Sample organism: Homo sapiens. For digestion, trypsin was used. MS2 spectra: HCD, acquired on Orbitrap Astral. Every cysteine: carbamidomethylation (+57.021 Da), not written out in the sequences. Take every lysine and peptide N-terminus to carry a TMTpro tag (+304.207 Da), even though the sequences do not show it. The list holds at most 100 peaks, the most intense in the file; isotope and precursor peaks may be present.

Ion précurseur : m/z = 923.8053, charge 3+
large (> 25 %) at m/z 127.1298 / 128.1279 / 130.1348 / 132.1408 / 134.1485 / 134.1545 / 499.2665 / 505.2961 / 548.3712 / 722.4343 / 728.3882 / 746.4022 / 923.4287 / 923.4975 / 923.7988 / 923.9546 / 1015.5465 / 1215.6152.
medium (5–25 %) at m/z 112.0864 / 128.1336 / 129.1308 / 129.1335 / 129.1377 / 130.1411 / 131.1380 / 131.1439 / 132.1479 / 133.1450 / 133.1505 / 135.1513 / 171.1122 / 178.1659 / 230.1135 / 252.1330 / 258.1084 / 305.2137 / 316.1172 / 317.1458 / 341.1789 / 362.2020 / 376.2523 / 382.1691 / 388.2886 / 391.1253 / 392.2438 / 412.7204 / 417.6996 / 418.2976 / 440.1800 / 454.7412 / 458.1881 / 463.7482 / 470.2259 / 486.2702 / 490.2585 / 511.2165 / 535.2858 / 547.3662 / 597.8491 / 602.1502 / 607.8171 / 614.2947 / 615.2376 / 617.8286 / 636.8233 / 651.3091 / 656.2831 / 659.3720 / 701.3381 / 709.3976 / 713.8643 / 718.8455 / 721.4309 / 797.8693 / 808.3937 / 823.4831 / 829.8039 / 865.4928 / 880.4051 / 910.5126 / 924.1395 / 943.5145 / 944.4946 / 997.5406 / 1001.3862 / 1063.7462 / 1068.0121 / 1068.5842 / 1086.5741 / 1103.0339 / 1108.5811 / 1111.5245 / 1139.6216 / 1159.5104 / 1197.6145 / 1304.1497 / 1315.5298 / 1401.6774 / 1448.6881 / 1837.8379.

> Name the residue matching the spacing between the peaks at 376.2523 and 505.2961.
They sit 129.0438 apart, and that matches glutamate (E) (residue mass 129.0426).

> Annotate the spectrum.
| m/z | ion |
|---|---|
| 548.3712 | y2 +PK |
| 722.4343 | y4 +SS |
| 823.4831 | y5 +T |
| 910.5126 | y6 +S |
| 997.5406 | y7 +S |
| 1068.5842 | y8 +A |
| 1139.6216 | y9 +A |
| 376.2523 | b1 +A |
| 505.2961 | b2 +E |
| 659.3720 | b4 +PG |
| 746.4022 | b5 +S |
| 944.4946 | b7 +PT |
| 1015.5465 | b8 +A |
| 1086.5741 | b9 +A |
| 1215.6152 | b10 +E |
| 1401.6774 | b12 +GE |
| 728.3882 | b5-H2O |
| 1197.6145 | b10-H2O |
| 923.7988 | precursor+++ |
| 230.1135 | int. AAS |
| 258.1084 | int. AEG |
| 317.1458 | int. SAAS |
| 341.1789 | int. PTAA |
| 470.2259 | int. PTAAE |
| 305.2137 | cleaved tag |
| 127.1298 | tag reporter |
| 128.1279 | tag reporter |
| 128.1336 | tag reporter |
| 129.1308 | tag reporter |
| 129.1335 | tag reporter |
| 129.1377 | tag reporter |
| 130.1348 | tag reporter |
| 130.1411 | tag reporter |
| 131.1380 | tag reporter |
| 131.1439 | tag reporter |
| 132.1408 | tag reporter |
| 132.1479 | tag reporter |
| 133.1450 | tag reporter |
| 133.1505 | tag reporter |
| 134.1485 | tag reporter |
| 134.1545 | tag reporter |
| 135.1513 | tag reporter |
| 924.1395 | precursor+++ iso1 |

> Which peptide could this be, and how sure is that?
AEPGSPTAAEGEAASAASSTSSPK
Posterior probability: 99%

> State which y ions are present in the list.
y2, y4, y5, y6, y7, y8 and y9.

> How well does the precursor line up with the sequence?
The mass error is -0.7 ppm, as the calculated m/z is 923.8060.